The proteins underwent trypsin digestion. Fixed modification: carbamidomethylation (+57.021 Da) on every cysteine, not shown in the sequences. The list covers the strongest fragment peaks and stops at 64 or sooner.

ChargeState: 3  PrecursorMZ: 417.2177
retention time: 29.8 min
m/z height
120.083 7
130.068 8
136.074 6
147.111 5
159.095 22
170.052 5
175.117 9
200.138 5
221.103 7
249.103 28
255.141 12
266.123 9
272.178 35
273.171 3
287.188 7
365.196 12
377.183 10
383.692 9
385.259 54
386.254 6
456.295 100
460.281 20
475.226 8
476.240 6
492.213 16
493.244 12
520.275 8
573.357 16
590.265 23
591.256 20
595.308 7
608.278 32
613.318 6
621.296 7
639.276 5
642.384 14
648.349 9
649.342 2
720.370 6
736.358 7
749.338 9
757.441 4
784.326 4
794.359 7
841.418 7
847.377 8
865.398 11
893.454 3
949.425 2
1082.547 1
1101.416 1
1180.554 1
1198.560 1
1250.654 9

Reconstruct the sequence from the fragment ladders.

The neutral mass is 1248.631 Da for the 3+ precursor at m/z 417.2177.

y ladder from the C-terminus, baseline water + proton = 19.018:
y1 175.117: +156.099 = R
y3 385.259: +210.142 = a gap that could be L/I + P
y4 456.295: +71.036 = A
y5 642.384: +186.089 = W
Taking the last y ion from MH+ leaves 607.25 = a stretch of undetermined residues

With a proton (1.007) as the starting point, the b ladder from the N-terminus reads:
b2 266.123: +265.116 = a gap that could be H + Q
b3 365.196: +99.073 = V
b4 493.244: +128.048 = Q
b5 608.278: +115.034 = D
b6 794.359: +186.081 = W
b7 865.398: +71.039 = A
Going from the last b ion to the whole peptide (MH+ minus water): 366.23 = a stretch of undetermined residues

That gives (265.116 Da)VQDWA(210.142 Da)R; these steps do not settle the rest.

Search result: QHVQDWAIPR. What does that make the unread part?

- QH: calculated 265.117, observed 265.116
- IP: calculated 210.137, observed 210.142
The whole peptide comes to 1248.636 Da, against 1248.631 measured.

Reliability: very strong
Fragment assignments: 175.117 = y1, 249.103 = b2-NH3, 255.141 = y2-NH3, 266.123 = b2, 365.196 = b3, 385.259 = y3, 456.295 = y4, 493.244 = b4, 590.265 = b5-H2O, 591.256 = b5-NH3, 608.278 = b5, 642.384 = y5, 794.359 = b6, 847.377 = b7-H2O, 865.398 = b7